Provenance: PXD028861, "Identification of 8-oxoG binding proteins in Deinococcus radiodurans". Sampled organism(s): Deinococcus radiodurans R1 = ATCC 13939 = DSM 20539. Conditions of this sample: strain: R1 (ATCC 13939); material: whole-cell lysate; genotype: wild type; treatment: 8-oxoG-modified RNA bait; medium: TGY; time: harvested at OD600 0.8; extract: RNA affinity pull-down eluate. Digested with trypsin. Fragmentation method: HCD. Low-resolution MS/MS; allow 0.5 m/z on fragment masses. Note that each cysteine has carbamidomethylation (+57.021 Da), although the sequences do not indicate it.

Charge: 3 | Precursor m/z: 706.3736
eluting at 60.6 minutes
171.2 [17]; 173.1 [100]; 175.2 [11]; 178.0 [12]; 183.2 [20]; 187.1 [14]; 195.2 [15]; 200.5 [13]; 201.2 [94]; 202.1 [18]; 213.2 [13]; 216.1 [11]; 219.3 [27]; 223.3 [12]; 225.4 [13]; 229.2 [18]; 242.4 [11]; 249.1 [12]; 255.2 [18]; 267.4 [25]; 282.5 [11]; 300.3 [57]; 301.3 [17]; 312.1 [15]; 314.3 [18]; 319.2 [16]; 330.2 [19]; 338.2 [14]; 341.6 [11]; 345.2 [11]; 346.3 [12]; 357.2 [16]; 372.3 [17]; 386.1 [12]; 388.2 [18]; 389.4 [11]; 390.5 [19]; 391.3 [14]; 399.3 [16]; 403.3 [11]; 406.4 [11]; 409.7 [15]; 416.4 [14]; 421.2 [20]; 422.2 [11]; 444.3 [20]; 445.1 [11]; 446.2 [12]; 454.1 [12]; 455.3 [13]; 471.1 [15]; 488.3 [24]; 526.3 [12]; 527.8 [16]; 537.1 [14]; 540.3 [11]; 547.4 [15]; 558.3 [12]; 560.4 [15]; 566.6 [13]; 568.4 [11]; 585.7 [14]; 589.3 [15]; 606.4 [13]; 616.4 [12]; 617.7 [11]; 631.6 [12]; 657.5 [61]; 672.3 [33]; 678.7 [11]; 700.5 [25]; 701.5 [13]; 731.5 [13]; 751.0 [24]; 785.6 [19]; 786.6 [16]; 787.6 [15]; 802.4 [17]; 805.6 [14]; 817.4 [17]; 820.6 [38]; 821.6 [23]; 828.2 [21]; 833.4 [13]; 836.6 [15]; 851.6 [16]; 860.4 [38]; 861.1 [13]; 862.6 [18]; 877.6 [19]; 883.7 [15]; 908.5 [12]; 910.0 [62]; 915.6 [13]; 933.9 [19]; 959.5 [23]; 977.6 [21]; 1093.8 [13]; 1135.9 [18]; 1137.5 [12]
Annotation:
ion	m/z
y3	319.2
y4	390.5
y6	560.4
y7	657.5
y8	820.6
y14²⁺	672.3
y16²⁺	751.0
y18²⁺	860.4
y19²⁺	910.0
b2	201.2
b3	300.3
b4	399.3
a2	173.1
b10-H2O or y9-H2O	915.6
y9 or b10	933.9
y8 M+1	821.6
Proposed peptide: SLVVM(+15.99)ATGGTGGHIYPAVATAK
Certainty: 0.99
Alternatives: none close
PTMs: oxidation on M5; Theoretical neutral mass: 2116.0987 Da; Intensity explained: 33%; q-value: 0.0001; From protein: UDP-N-acetylglucosamine--N-acetylmuramyl-(pentapeptide) pyrophosphoryl-undecaprenol N-acetylglucosamine transferase (murG, Q9RWP0); Residues: 2-23; Protein's organism: Deinococcus radiodurans; Neutral mass: 2116.099 Da